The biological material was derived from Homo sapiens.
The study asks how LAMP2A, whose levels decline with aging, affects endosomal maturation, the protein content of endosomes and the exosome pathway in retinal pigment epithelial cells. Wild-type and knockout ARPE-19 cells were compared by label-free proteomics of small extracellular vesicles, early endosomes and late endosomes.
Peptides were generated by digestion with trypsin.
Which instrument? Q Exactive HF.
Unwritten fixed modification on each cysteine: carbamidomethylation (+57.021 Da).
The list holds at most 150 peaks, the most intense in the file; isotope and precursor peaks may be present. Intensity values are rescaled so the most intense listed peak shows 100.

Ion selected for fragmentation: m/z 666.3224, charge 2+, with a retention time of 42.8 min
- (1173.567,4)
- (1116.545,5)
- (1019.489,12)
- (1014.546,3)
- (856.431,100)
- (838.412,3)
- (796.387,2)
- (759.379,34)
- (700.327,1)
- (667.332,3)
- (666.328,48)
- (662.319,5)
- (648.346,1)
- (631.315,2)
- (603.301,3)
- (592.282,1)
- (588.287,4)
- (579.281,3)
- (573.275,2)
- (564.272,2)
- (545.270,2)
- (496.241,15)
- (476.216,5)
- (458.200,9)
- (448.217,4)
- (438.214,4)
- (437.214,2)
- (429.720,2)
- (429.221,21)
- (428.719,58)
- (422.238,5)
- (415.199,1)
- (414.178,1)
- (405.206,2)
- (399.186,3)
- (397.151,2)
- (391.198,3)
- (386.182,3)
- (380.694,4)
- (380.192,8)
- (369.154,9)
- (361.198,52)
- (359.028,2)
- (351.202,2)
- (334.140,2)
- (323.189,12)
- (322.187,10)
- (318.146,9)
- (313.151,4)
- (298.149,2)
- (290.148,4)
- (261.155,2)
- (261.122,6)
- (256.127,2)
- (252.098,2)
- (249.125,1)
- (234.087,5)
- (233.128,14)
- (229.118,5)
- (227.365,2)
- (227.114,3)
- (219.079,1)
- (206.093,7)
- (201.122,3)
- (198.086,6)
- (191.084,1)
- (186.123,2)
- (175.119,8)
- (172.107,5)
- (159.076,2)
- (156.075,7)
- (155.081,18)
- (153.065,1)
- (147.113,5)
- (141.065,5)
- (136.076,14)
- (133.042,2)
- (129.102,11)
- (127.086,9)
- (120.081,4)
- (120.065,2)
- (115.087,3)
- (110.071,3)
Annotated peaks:
175.119 → y(1)
361.198 → y(2)
662.319 → y(5)
759.379 → y(6)
380.192 → y(6)^2
428.719 → y(7)^2
1019.489 → y(8)
1116.545 → y(9)
1173.567 → y(10)
159.076 → b(2)
313.151 → b(4)
476.216 → b(5)
141.065 → b(2)-18
198.086 → b(3)-18
458.200 → b(5)-18
838.412 → b(9)-18
448.217 → a(5)
127.086 → internal GP-28
155.081 → internal GP
233.128 → internal PY-28
261.122 → internal PY
318.146 → internal GPY
399.186 → internal PSVD
415.199 → internal GPYP
496.241 → internal PPSVD
136.076 → imm(Y)
380.694 → y(6)^2 13C
429.221 → y(7)^2 13C
429.720 → y(7)^2 13C2
Sequence: GTGPYPPSVDWR (0.99)
Elemental formula: C61H86N16O18
Error: -0.3 ppm
Backbone bonds with an ion: 8 of 11
From protein: Pro-cathepsin H (CTSH, P09668)
Protein's organism: Homo sapiens
Stretches of unproven order: G1-T2, S8-D10